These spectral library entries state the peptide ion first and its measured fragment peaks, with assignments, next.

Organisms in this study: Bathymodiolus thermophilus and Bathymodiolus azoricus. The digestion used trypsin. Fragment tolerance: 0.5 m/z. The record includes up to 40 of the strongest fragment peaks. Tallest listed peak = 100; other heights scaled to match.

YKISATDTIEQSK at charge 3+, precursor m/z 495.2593
234.2	5	y2
292.3	9	b2
302.7	7	?
324.1	4	?
353.4	12	y6++
362.4	8	y3
390.4	17	b7++
401.8	7	?
411.0	7	y7++
432.0	10	b8-H2O++
441.0	27	b8++
452.4	7	?
461.3	4	y8++
473.3	58	y4-H2O
474.3	27	?
475.1	23	?
477.5	6	?
479.3	5	?
479.9	6	?
483.5	100	?
484.4	5	?
486.0	14	?
486.8	36	?
488.1	10	?
489.4	9	?
563.3	8	b5
588.0	24	y11-H2O++
604.4	22	y5
605.4	6	y5 M+1
616.3	5	?
660.8	5	?
664.5	7	b6
705.5	11	y6
778.5	5	?
779.5	6	b7
802.5	7	y7-H2O
804.4	6	?
847.4	5	?
862.5	6	b8-H2O
880.5	8	b8
Confidence in the match: near certain